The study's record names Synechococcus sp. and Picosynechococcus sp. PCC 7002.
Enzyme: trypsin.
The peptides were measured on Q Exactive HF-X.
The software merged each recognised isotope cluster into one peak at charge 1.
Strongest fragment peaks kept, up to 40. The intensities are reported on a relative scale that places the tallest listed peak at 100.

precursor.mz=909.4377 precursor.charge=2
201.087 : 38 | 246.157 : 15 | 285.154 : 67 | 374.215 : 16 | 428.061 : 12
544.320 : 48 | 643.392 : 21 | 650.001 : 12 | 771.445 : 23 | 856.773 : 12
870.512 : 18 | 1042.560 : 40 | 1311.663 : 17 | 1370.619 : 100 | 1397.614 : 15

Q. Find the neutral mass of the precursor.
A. The expression (m/z − 1.00728) × 2 evaluates to 1816.861 Da.

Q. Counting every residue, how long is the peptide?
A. The peptide is 17 residues long.

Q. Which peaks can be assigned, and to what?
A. 201.087 = b2+, 246.157 = y2+, 285.154 = internal QVG, 374.215 = y3+, 544.320 = y5+, 643.392 = y6+, 771.445 = y7+, 870.512 = y8+, 1042.560 = y10+, 1311.663 = y13-CH4SO+

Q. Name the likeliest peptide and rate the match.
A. AEIEGEM[Oxidation]GDVQVGLQAR - secure, 99%

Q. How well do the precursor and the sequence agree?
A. -0.9 ppm, based on a calculated m/z of 909.4385.

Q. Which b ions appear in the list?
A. b2.

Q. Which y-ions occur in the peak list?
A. y2, y3, y5, y6, y7, y8 and y10.